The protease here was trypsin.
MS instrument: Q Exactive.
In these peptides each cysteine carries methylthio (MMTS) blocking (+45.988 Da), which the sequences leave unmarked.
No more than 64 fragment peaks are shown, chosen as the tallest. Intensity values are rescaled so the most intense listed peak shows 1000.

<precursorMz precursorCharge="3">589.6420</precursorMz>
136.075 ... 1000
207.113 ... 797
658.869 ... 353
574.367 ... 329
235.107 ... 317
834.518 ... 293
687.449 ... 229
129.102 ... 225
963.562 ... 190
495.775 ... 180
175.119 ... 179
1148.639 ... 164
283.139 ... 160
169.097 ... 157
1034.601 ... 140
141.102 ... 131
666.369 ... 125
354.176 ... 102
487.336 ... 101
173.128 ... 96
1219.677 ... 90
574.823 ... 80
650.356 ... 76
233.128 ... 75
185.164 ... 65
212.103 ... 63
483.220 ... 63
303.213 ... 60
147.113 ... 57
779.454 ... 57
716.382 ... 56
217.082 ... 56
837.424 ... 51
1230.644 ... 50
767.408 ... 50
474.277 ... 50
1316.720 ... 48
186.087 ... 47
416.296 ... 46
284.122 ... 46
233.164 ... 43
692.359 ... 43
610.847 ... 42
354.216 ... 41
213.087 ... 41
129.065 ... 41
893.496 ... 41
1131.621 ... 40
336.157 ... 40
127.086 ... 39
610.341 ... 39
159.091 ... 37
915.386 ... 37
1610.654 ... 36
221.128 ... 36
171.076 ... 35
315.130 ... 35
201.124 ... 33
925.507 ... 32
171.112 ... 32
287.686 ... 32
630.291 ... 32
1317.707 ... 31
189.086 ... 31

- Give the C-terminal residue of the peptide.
  Arginine (R)

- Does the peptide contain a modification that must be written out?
  No, none.

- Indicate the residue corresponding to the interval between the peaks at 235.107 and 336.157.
  Peak-to-peak difference 101.050; matches threonine (T), residue mass 101.048.

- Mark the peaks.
  175.119 (y1 +R); 303.213 (y2 +K); 416.296 (y3 +I); 487.336 (y4 +A); 574.367 (y5 +S); 287.686 (y5²⁺); 687.449 (y6 +L); 834.518 (y7 +F); 963.562 (y8 +E); 1034.601 (y9 +A); 1148.639 (y10 +N); 574.823 (y10²⁺); 1219.677 (y11 +A); 610.341 (y11²⁺); 1316.720 (y12 +P); 658.869 (y12²⁺); 716.382 (y13²⁺ +D); 235.107 (b2 +AY); 336.157 (b3 +T); 1131.621 (y10-NH3); 650.356 (y12-NH3²⁺); 915.386 (b9-H2O); 207.113 (a2); 141.102 (internal-PA-CO); 169.097 (internal-PA); 173.128 (internal-LS-CO); 186.087 (internal-AN); 189.086 (internal-TD-CO); 201.124 (internal-LS); 213.087 (internal-DP); 217.082 (internal-TD); 283.139 (internal-PAN); 284.122 (internal-DPA); 315.130 (internal-NAE); 354.176 (internal-PANA); 483.220 (internal-PANAE); 630.291 (internal-PANAEF); 136.075 (immonium Y); 610.847 (y11²⁺ iso1)

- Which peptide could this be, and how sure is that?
  AYTDPANAEFLSAIKR 99%

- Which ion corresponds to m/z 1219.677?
  The peak at m/z 1219.677 is the ion y11, which here means the last 11 residues (ANAEFLSAIKR), charge 1+.

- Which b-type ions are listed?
  b2 and b3.

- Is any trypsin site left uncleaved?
  1 missed: after K15.

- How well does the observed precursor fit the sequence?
  The deviation from the calculated m/z of 589.6406 is +2.4 ppm.